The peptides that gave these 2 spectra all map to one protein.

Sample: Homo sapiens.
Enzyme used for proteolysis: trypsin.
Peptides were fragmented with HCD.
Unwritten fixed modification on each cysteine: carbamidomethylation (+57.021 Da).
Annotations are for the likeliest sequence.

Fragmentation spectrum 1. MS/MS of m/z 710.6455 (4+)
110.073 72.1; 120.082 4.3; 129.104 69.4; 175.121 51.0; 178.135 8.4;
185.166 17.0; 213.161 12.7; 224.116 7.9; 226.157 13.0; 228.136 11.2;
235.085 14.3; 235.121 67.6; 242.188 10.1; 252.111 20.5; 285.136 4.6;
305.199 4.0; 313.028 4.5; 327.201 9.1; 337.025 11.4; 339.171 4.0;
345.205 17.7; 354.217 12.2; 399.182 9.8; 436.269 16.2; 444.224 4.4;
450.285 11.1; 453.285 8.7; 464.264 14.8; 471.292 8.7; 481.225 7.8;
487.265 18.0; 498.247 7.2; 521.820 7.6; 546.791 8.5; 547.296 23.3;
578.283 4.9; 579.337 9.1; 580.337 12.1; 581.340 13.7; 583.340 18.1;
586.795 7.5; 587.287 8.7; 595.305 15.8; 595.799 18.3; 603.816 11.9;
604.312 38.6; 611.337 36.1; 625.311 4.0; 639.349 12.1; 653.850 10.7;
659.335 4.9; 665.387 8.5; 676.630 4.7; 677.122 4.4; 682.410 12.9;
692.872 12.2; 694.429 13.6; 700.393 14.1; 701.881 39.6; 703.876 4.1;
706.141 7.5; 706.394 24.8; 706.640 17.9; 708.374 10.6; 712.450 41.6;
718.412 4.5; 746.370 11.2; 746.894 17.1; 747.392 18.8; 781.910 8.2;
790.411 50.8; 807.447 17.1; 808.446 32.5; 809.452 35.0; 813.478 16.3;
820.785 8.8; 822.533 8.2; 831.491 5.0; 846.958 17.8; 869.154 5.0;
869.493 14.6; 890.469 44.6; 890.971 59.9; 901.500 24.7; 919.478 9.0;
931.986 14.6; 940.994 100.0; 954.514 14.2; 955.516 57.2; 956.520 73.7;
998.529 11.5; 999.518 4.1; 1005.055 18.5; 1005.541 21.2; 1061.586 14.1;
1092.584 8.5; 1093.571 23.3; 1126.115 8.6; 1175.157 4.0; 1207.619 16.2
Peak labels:
175.121	y1 +R
487.265	y4 +PTN
746.370	y6 +MQ
639.349	y10++
746.894	y12++ +SQ
790.411	y13++ +S
846.958	y14++ +I
890.469	y15++ +S
940.994	y16++ +T
1061.586	y18++ +LK
1175.157	y20++ +VQ
869.154	y22+++ +KQ
901.500	y23+++ +P
235.121	b2 +HP
718.412	b6
831.491	b7 +L
354.217	b9+++ +KT
998.529	y8-NH3
931.986	y16-H2O++
345.205	b3-H2O
700.393	b6-H2O
813.478	b7-H2O
471.292	b8-H2O++
521.820	b9-H2O++
665.387	b12-H2O++
706.141	parent-H2O++++
706.394	parent-NH3++++
453.285	internal PKQV
694.429	internal PKQVQL
110.073	H immonium
706.640	parent-NH3++++ iso1
747.392	y12++ iso1
869.493	y22+++ iso1
890.971	y15++ iso1
Sequences that fit:
1. HPKQVQLKTSISSQYVIRMQPTNR (prob. 0.99)

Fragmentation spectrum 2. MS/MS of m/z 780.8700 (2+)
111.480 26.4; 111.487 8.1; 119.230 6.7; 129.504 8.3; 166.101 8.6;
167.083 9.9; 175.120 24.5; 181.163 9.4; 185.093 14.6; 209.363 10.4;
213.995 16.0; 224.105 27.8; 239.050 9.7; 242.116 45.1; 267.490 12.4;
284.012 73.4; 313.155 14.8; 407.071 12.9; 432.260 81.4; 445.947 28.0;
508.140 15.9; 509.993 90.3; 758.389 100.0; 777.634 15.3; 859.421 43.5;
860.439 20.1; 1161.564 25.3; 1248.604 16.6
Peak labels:
175.120	y1 +R
432.260	y3 +KE
758.389	y6 +PND
859.421	y7 +T
1161.564	y10 +SSQ
1248.604	y11 +S
185.093	b2 +PS
242.116	b3 +G
313.155	b4 +A
167.083	b2-H2O
224.105	b3-H2O
Sequences that fit:
1. PSGASSSQTPNDKER (prob. 0.99)

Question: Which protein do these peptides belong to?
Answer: tRNA-uridine aminocarboxypropyltransferase 2 (DTWD2, Q8NBA8).

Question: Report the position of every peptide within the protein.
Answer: PSGASSSQTPNDKER (17-31), HPKQVQLKTSISSQYVIRMQPTNR (196-219).

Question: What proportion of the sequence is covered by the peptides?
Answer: Sequence coverage is 13% (39 of 298 residues).